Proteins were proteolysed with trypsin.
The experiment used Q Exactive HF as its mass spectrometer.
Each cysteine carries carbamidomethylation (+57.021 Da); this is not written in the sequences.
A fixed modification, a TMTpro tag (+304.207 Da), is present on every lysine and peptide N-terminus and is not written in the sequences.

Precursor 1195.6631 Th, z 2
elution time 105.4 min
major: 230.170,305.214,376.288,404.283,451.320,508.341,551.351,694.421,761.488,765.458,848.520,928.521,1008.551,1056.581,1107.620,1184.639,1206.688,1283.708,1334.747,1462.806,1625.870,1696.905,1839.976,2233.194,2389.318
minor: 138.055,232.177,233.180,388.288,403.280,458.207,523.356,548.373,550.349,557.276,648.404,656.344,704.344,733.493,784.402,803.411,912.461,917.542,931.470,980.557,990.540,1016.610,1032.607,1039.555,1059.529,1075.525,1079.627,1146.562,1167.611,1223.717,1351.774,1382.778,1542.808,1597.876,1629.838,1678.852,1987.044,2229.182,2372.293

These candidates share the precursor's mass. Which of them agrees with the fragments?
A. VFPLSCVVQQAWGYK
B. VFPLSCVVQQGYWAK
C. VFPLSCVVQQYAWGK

The answer is VFPLSCVVQQYAWGK, option C. The counts of b and y ions that match are 20 for A, 20 for B and 25 for C.

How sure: secure
Ion assignments:
- b1+, 404.283
- b2+, 551.351
- y3+, 694.421
- y2+, 508.341
- y4+, 765.458
- y5+, 928.521
- b8+, 1206.688
- b7+, 1107.620
- y7+, 1184.639
- a1+, 376.288
- b4+, 761.488
- b6+, 1008.551
- y6+, 1056.581
- y1+, 451.320
- b9+, 1334.747
- y8+, 1283.708
- tag ion, 305.214
- y13+, 1839.976
- b10+, 1462.806
- b5+, 848.520
- b11+, 1625.870
- b12+, 1696.905
- a2+, 523.356
- y7-NH3+, 1167.611
- y14+, 1987.044
- internal PLSCVV, 656.344
- y11+, 1629.838
- a4+, 733.493
- y6-NH3+, 1039.555
- y10+, 1542.808
- internal PLSCV, 557.276
- a7+, 1079.627
- y9+, 1382.778
- b6-H2O+, 990.540
- b3+, 648.404
- a6+, 980.557
- internal PLSC, 458.207
- a11+, 1597.876